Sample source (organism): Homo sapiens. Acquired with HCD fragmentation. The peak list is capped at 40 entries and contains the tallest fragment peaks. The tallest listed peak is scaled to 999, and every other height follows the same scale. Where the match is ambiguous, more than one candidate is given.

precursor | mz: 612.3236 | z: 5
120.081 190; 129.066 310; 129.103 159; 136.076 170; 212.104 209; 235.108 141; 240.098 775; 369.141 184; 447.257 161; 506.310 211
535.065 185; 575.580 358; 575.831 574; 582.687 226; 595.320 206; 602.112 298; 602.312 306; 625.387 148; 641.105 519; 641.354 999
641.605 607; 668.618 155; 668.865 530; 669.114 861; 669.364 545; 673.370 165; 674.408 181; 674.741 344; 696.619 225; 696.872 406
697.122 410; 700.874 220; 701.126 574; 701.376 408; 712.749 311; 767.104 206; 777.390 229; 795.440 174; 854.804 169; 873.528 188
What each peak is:
ion	m/z
Imm-F	120.08
Imm-Y	136.08
a2	212.10
b2	240.10
b3	369.14
y15+++	582.69
y4	595.32
y16+++	625.39
y17+++	674.41
y17+++ isotope	674.74
y18+++	712.75
y19+++	767.10
y6	795.44
y15++	873.53
Putative IDs:
1. [Gln->pyro-Glu]-QQEQDFYDFKAVNIRGKLVSLEKYR - good
Modified residues: cyclisation to pyroglutamate on the N-terminus | Elemental formula: C139H213N37O41 | Calculated mass: 3056.5720 Da | Intensity explained: 27% | Backbone bonds with an ion: 9 of 24 | Source protein: Glutathione peroxidase 7 (GPX7, Q96SL4) | Protein positions: 20-44 | Protein's organism: Homo sapiens | Neutral mass: 3056.582 Da | Stretches of unproven order: Q1-Q2, Q4-F6, A11-V19, S20-L21, E22-R25